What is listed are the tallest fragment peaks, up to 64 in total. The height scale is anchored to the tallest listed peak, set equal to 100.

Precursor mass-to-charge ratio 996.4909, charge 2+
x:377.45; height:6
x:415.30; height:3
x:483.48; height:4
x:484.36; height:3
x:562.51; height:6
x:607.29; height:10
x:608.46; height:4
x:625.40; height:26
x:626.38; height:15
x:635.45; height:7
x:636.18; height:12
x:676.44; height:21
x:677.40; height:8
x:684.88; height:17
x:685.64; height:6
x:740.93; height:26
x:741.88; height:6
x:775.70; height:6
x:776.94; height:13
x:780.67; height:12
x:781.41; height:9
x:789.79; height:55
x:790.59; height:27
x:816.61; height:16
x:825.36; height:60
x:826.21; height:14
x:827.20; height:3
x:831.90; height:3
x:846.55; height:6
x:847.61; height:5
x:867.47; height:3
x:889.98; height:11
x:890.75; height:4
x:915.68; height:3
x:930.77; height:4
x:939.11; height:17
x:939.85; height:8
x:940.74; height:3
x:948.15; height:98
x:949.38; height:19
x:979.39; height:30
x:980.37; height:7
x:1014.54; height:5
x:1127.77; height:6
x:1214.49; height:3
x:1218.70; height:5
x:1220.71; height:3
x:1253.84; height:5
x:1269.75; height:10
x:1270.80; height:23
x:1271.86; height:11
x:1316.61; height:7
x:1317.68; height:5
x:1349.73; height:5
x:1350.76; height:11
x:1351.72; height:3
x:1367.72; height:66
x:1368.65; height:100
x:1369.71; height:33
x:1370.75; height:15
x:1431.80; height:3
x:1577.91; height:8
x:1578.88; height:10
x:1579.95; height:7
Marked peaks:
ion	m/z
y3 +TTR	377.45
y5 +NA	562.51
y6 +N	676.44
y8 +AV	846.55
y12	1270.80
y12 2+	636.18
y13 +P	1367.72
y15 +PL	1577.91
y15 2+	789.79
y16 2+ +A	825.36
b4	415.30
b6 +PL	625.40
b13	1316.61
y9-H3PO4	915.68
y13-H3PO4	1269.75
y13-H2O	1349.73
y13-NH3	1350.76
y13-H3PO4 2+	635.45
y15-H2O 2+	780.67
b13-H3PO4	1218.70
y11 2+ or b6-H2O	607.29
y6 isotope	677.40
y12 isotope	1271.86
b13 isotope	1317.68
y13-NH3 isotope	1351.72
Possible identities:
* TLEAPLPGSLS(+79.97)AVNNATTR - 0.90
* TLEAPLPGS(+79.97)LSAVNNATTR - 0.05
The site of the modification is ambiguous.
Mods: phosphorylation on S11
Calculated mass: 1990.9725 Da
Precursor mass error: -2.6 ppm
Explained intensity: 41%
Cleavages seen: 8 of 18
Protein's organism: Arabidopsis thaliana
Measured neutral mass: 1990.967 Da

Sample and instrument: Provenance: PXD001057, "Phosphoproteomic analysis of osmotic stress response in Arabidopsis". Sample organism: Arabidopsis thaliana. Conditions of this sample: strain: Columbia-0; genotype: wild type; time: 10 d growth, 5 min treatment; medium: modified Murashige and Skoog liquid medium with 1% sucrose; extract: soluble fraction, phosphopeptides enriched by TiO2; fraction: SCX fraction 4. Instrument of acquisition: LTQ Orbitrap. Fragment masses are of low resolution, good to about 0.5 m/z.